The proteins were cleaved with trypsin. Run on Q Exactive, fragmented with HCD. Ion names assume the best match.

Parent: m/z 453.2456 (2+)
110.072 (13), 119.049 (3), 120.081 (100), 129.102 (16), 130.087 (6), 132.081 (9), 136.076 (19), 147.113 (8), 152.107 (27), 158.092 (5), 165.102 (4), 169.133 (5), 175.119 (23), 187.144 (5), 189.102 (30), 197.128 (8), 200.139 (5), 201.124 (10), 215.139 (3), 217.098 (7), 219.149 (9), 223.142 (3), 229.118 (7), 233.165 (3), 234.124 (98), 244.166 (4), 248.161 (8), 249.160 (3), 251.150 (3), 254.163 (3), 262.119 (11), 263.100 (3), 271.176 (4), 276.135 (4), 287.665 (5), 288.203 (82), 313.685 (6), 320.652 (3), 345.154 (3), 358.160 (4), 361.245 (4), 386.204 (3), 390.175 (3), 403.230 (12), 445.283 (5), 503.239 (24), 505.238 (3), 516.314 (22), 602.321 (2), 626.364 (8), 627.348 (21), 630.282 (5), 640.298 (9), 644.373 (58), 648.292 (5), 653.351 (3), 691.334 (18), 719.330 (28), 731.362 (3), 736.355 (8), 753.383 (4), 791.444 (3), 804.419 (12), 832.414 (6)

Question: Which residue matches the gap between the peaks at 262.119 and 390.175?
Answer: The two peaks differ by 128.056; this matches glutamine (Q), residue mass 128.059.

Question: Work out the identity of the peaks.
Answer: y1 (175.12); y2 (288.20); y3 (403.23); y4 (516.31); y5 (644.37); y6 (791.44); b2 (262.12); b3 (390.18); y1-NH3 (158.09); y2-NH3 (271.18); y3-NH3 (386.20); y5-H2O (626.36); y5-NH3 (627.35); y5-H2O++ (313.69); a2 (234.12); internal LD-CO (201.12); internal LD (229.12); internal FQ (276.14); immonium F (120.08)

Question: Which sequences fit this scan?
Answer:
1. (cam)-GFQLDLR (fairly high, 85%)
2. something unlisted (very low, 15%)